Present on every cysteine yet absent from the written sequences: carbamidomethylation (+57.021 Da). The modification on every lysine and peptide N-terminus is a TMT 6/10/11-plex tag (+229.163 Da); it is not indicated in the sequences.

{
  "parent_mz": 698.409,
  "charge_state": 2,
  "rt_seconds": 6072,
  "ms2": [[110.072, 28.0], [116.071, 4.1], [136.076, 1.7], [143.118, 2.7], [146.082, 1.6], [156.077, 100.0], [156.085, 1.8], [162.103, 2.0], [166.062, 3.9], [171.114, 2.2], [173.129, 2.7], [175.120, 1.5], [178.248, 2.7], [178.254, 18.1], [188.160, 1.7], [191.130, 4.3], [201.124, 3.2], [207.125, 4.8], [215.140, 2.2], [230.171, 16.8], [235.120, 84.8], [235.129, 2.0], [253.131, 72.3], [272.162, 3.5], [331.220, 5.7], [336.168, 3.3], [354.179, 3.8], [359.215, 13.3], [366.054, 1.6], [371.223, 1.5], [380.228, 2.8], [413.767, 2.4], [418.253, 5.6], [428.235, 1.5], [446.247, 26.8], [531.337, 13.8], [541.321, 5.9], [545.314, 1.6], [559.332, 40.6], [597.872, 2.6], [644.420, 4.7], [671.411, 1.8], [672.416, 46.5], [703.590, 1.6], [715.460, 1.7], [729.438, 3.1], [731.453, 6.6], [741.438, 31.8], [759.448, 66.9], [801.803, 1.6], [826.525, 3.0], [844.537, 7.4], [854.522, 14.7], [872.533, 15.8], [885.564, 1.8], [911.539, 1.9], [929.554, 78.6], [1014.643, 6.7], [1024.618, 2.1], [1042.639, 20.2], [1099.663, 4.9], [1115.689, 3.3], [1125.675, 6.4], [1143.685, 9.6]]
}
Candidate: ESILSIGLTPH [0.99]
Molecular formula: C60[13C]4H107N14[15N]O19
Monoisotopic mass: 1394.7972 Da
Explained intensity: 90%
Bonds covered: 10 of 10
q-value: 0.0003
From protein: Ferredoxin (Dhaf_4322, B8FUQ7)
Location: 539-549
Species: Desulfitobacterium hafniense
Precursor neutral mass: 1394.803 Da
Assignments:
156.077	y1 +H
253.131	y2 +P
354.179	y3 +T
359.215	b1 +E
446.247	b2 +S
559.332	b3 +I
672.416	b4 +L
759.448	b5 +S
872.533	b6 +I
929.554	b7 +G
1042.639	b8 +L
1143.685	b9 +T
235.120	y2-H2O
336.168	y3-H2O
428.235	b2-H2O
541.321	b3-H2O
741.438	b5-H2O
854.522	b6-H2O
911.539	b7-H2O
1125.675	b9-H2O
331.220	a1
418.253	a2
531.337	a3
644.420	a4
731.453	a5
844.537	a6
1014.643	a8
1115.689	a9
143.118	internal-IG-CO
171.114	internal-IG
173.129	internal-SI-CO
201.124	internal-SI
215.140	internal-LT
272.162	internal-GLT
110.072	Imm-H
230.171	intact tag

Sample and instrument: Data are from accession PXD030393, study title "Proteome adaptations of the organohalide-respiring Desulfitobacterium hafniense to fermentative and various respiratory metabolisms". Organism: Desulfitobacterium hafniense DCB-2. Sample conditions: strain: DCB-2; material: cells; extract: OFF-Gel peptide fraction; fraction: 05. Digested with trypsin. MS/MS on Orbitrap Fusion Lumos, fragmentation by HCD.